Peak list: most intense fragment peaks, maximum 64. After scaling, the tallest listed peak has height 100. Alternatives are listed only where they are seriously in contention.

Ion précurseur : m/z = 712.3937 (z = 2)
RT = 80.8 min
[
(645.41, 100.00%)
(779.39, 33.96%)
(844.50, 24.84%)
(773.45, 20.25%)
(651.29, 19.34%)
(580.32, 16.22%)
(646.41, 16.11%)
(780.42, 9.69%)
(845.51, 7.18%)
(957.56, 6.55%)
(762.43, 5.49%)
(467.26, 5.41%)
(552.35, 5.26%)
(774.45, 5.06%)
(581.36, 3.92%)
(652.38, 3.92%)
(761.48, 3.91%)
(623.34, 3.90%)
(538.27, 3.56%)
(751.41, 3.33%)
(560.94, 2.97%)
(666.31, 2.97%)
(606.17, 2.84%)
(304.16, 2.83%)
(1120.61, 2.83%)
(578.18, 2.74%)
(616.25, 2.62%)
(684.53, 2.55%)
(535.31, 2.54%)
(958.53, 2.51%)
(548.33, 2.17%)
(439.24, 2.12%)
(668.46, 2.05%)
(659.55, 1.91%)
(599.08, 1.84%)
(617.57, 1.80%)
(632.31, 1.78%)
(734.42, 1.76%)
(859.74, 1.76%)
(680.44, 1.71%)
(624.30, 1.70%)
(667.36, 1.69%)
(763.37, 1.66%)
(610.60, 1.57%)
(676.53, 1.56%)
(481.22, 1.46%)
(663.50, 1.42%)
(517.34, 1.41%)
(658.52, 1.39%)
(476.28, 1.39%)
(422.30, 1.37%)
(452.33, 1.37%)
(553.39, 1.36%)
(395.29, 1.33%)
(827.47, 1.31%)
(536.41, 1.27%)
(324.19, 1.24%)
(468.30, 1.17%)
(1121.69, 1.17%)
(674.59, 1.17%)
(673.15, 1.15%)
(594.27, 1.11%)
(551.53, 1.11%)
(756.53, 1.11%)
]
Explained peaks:
m/z 304.16: b3
m/z 439.24: a4
m/z 467.26: b4
m/z 468.30: b4 isotope
m/z 548.33: y4
m/z 552.35: a5
m/z 560.94: y9++
m/z 580.32: b5
m/z 581.36: b5 isotope
m/z 623.34: a6
m/z 645.41: y5
m/z 646.41: y5 isotope
m/z 651.29: b6
m/z 652.38: b6 isotope
m/z 751.41: a7
m/z 761.48: b7-H2O
m/z 762.43: b7-NH3
m/z 763.37: b7-NH3 isotope
m/z 773.45: y6
m/z 774.45: y6 isotope
m/z 779.39: b7
m/z 780.42: b7 isotope
m/z 844.50: y7
m/z 845.51: y7 isotope
m/z 957.56: y8
m/z 958.53: y8 isotope
m/z 1120.61: y9
m/z 1121.69: y9 isotope
Proposed sequence: GFVYIAQPPLYR, 99%
Calculated mass: 1422.7660 Da | Share of listed intensity explained: 83% | Source protein: DNA topoisomerase (ATP-hydrolyzing) (parE, Q602B5) | Residues: 524-535

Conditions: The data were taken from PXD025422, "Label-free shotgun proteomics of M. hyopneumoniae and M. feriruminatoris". Species in the dataset: Mesomycoplasma hyopneumoniae 232 and Mycoplasma feriruminatoris. Sample details: strain: 232; material: cells; medium: Hayflick medium without glucose with 0.5% sodium pyruvate; time: 48 h growth. Proteolysis: trypsin. The fragmentation method was CID, and the measurements were made on LTQ Orbitrap Velos. Fragment masses are of low resolution, good to about 0.5 m/z.